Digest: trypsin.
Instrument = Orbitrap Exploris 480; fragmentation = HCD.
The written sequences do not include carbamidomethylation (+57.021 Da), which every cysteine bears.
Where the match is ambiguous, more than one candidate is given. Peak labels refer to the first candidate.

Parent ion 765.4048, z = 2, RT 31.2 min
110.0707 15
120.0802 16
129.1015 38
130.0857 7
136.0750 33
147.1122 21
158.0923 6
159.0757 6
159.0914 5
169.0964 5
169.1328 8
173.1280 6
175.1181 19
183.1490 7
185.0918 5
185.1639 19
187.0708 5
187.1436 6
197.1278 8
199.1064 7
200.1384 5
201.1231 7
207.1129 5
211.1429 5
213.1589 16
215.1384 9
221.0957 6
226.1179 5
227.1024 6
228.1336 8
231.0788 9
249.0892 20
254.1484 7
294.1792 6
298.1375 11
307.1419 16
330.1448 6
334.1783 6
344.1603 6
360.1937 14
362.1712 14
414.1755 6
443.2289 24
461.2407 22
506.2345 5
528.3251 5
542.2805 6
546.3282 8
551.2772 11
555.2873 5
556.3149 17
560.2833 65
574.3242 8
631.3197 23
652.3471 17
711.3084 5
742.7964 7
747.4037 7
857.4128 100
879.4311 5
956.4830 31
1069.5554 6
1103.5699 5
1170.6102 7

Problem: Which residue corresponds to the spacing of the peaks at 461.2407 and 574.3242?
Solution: The peaks are 113.0835 apart, matching leucine or isoleucine (L/I) with residue mass 113.0841.

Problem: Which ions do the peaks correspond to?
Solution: y1-H2O = 129.1015 | y1-NH3 = 130.0857 | y1 = 147.1122 | int(AP) = 169.0964 | int(VP-CO) = 169.1328 | a2 = 185.1639 | int(TL-CO) = 187.1436 | int(VP) = 197.1278 | int(PE-CO) = 199.1064 | b2 = 213.1589 | int(TL) = 215.1384 | int(M[Oxidation]T-CO) = 221.0957 | int(APG) = 226.1179 | int(PE) = 227.1024 | int(M[Oxidation]T-H2O) = 231.0788 | int(M[Oxidation]T) = 249.0892 | int(PGV) = 254.1484 | int(PEA) = 298.1375 | y2 = 307.1419 | int(M[Oxidation]TL-H2O) = 344.1603 | b3 = 360.1937 | int(M[Oxidation]TL) = 362.1712 | int(PGVC) = 414.1755 | b4-H2O = 443.2289 | b4 = 461.2407 | a5 = 546.3282 | int(PEAPGV) = 551.2772 | b5-H2O = 556.3149 | y5 = 560.2833 | b5 = 574.3242 | y6 = 631.3197 | y8 = 857.4128 | y9 = 956.4830 | y11 = 1170.6102

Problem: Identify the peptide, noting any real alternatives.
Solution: LVM[Oxidation]TLVPEAPGVCK
Estimated confidence: near certain, 99%

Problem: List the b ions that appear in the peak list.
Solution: b2, b3, b4 and b5.

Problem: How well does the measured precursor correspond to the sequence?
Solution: The deviation from the calculated m/z of 765.4069 is -2.8 ppm.

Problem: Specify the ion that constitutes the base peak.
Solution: That's y8 at m/z 857.4128, in other words the last 8 residues (PEAPGVCK), charge 1+.